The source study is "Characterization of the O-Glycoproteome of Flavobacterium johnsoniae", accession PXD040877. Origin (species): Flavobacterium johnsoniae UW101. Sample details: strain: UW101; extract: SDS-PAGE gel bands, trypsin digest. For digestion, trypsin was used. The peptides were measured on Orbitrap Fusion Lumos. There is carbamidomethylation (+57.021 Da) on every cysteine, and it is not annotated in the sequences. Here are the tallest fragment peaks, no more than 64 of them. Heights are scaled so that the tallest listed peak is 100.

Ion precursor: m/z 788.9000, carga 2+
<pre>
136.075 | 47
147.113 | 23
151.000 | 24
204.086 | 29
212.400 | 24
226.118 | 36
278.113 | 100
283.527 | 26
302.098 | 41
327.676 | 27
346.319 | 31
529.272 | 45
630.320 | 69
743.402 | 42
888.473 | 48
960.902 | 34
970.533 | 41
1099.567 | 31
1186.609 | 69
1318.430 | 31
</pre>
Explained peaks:
136.08	Imm-Y
226.12	internal PQ
278.11	b2
529.27	y4
630.32	y5
743.40	y6
970.53	y8
1099.57	y9
1186.61	y10
Match: YNISENIITPQER
Estimated probability: 99%
Intensity explained: 59%; Backbone bonds with an ion: 7 of 12; Organism: Flavobacterium johnsoniae; Precursor neutral mass: 1575.785 Da; Residues the ladder does not order: Y1-N2, N6-I7, P10-R13